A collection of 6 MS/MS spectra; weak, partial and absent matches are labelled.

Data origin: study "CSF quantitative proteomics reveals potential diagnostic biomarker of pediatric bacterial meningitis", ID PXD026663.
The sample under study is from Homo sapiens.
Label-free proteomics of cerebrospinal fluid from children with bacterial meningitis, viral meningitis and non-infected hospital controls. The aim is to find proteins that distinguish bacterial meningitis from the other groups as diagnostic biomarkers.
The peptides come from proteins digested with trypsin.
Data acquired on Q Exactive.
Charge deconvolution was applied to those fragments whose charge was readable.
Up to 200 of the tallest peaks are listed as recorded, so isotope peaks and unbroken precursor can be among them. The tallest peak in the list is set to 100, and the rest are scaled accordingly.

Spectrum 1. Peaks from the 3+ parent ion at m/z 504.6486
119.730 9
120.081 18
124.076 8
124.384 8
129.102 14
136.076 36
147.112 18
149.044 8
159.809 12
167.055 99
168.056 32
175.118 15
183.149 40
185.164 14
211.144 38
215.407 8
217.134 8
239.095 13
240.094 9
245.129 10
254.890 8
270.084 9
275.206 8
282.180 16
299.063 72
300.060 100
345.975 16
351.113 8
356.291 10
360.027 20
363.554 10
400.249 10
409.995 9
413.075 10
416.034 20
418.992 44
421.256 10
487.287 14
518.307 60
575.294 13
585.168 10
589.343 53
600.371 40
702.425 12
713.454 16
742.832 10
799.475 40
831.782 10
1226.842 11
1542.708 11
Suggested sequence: unidentified

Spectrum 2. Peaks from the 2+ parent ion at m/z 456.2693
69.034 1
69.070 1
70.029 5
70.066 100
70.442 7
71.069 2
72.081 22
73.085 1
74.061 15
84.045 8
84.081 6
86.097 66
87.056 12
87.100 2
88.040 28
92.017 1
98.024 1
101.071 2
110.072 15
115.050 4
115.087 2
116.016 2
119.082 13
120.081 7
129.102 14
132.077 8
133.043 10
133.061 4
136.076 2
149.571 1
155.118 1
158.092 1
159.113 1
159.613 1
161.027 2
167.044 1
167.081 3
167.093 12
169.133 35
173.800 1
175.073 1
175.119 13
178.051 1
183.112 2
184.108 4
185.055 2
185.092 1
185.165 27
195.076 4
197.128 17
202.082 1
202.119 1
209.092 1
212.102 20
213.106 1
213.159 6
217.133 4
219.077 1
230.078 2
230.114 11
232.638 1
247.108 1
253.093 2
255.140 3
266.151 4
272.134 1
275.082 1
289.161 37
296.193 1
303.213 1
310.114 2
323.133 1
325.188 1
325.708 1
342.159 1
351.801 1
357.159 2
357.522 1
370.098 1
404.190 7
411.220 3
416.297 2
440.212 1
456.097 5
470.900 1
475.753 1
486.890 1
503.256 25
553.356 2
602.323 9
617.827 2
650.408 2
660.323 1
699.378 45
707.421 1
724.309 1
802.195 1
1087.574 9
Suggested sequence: LVPVVN(+0.98)NR (99%)
Ions assigned: 70.066 (Imm-P); 71.069 (Imm-P isotope); 72.081 (Imm-V); 73.085 (Imm-V isotope); 86.097 (Imm-L/I); 87.056 (Imm-N); 87.100 (Imm-L/I isotope); 158.092 (y1-NH3); 169.133 (int VP-CO); 175.119 (y1); 185.165 (a2); 197.128 (int VP); 202.082 (int N(+0.98)N-CO); 213.159 (b2); 230.078 (int N(+0.98)N); 272.134 (y2-NH3); 289.161 (y2); 404.190 (y3); 411.220 (int PVVN(+0.98)); 503.256 (y4); 602.323 (y5); 699.378 (y6)

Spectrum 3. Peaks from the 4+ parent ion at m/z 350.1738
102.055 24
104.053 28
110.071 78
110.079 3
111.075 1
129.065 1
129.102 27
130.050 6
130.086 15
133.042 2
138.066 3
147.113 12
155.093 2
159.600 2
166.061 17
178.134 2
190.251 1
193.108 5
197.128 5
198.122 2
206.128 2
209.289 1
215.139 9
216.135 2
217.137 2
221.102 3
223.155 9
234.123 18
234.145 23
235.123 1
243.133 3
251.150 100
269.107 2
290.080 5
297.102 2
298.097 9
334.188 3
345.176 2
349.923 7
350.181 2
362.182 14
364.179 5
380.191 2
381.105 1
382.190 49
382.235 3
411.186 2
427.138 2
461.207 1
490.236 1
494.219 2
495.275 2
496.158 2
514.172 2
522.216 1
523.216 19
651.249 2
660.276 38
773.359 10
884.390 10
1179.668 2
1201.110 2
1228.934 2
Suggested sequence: LHMLELHC(+57.02)ESK isolated at M+1 (99%)
Ions assigned: 102.055 (Imm-E); 104.053 (Imm-M); 110.071 (Imm-H); 111.075 (Imm-H isotope); 129.102 (y1-H2O); 130.086 (y1-NH3); 133.042 (Imm-C(cam)); 147.113 (y1); 215.139 (int LE-CO); 216.135 (y2-H2O); 223.155 (a2); 234.145 (y2); 243.133 (int LE); 251.150 (b2); 269.107 (int HM); 290.080 (int C(+57.02)E); 298.097 (int HC(+57.02)); 345.176 (y3-H2O); 349.923 (parent^4); 362.182 (int ELH-H2O); 364.179 (b3-H2O); 380.191 (int ELH); 382.190 (b3); 427.138 (int HC(+57.02)E); 495.275 (b4); 514.172 (int HC(+57.02)ES); 523.216 (y4); 660.276 (y5); 773.359 (y6); 884.390 (y7-H2O)

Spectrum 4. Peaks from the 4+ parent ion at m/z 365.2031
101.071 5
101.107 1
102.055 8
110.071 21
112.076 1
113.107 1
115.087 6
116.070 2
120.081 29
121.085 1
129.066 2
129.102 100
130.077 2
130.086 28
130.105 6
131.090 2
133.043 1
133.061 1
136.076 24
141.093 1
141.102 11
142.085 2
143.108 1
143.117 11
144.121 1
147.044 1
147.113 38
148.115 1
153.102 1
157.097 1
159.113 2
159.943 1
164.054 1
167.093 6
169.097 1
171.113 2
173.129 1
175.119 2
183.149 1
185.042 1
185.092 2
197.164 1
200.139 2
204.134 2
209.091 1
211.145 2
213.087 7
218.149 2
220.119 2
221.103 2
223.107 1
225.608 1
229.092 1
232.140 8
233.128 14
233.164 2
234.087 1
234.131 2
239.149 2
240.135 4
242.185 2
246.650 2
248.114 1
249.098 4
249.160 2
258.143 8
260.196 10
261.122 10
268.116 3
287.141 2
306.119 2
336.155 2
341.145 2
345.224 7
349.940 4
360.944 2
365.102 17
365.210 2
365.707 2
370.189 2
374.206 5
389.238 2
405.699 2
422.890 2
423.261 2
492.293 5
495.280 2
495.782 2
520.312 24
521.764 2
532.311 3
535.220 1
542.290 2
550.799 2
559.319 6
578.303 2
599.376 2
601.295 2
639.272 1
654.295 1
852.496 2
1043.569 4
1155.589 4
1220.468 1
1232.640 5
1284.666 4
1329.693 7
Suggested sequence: KPDQHFK(+57.02)PYLK (45%); else KPDQH(+57.02)FKPYLK (25%)
Ions assigned (best match): 101.071 (Imm-Q); 101.107 (a1); 110.071 (Imm-H); 120.081 (Imm-F); 121.085 (Imm-F isotope); 129.102 (y1-H2O); 130.086 (y1-NH3); 130.105 (y1-H2O isotope); 131.090 (y1-NH3 isotope); 136.076 (Imm-Y); 147.113 (y1); 148.115 (y1 isotope); 242.185 (y2-H2O); 260.196 (y2); 341.145 (int PDQ); 360.944 (parent-NH3^4); 374.206 (int PYL); 423.261 (y3); 495.280 (y7^2); 520.312 (y4); 550.799 (y8-NH3^2); 559.319 (int K(+57.02)PYL); 852.496 (y6); 1232.640 (y9); 1329.693 (y10)

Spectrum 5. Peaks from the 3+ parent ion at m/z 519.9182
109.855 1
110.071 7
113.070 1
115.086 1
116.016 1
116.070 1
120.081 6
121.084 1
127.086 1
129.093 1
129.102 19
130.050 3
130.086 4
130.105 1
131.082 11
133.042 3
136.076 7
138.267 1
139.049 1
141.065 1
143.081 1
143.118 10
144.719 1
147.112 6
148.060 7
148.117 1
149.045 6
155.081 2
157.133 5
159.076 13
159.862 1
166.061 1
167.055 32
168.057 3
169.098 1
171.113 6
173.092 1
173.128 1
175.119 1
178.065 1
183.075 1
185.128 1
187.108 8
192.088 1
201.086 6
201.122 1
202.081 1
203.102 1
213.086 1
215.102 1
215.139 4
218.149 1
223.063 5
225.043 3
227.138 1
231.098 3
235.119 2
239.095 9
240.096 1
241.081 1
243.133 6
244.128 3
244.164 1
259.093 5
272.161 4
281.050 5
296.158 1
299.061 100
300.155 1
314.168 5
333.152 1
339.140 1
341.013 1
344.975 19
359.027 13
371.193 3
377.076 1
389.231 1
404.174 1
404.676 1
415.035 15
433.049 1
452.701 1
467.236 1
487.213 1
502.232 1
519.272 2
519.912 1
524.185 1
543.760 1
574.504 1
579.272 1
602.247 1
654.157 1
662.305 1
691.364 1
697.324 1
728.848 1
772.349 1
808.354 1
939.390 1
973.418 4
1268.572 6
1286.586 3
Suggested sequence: TGLEAISNHKETEE (80%)
Ions assigned: 110.071 (Imm-H); 130.050 (y1-H2O); 131.082 (a2); 141.065 (b2-H2O); 148.060 (y1); 159.076 (b2); 244.164 (a3); 259.093 (y2-H2O); 272.161 (b3); 487.213 (y8^2); 543.760 (y9^2); 579.272 (y10^2); 697.324 (b13-NH3^2); 728.848 (y13^2); 772.349 (y6); 973.418 (y8); 1268.572 (y11-H2O); 1286.586 (y11)

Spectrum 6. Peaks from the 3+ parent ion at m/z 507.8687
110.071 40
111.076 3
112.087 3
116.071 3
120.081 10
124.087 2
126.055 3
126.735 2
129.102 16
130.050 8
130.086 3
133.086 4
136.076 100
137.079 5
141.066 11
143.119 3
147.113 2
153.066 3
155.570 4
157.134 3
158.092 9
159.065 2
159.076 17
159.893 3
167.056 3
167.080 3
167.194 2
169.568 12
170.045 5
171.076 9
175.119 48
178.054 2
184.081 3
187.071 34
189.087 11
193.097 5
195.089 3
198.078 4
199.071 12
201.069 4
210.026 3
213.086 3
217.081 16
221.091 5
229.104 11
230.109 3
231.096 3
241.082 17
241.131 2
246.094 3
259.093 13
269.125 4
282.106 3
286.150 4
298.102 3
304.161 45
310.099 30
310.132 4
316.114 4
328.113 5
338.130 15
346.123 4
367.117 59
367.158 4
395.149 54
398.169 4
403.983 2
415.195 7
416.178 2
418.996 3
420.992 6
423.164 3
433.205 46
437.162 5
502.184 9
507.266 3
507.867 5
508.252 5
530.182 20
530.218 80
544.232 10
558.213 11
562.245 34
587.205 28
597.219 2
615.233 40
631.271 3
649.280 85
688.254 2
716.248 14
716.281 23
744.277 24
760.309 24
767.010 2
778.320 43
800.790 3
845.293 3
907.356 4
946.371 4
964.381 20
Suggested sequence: no reliable match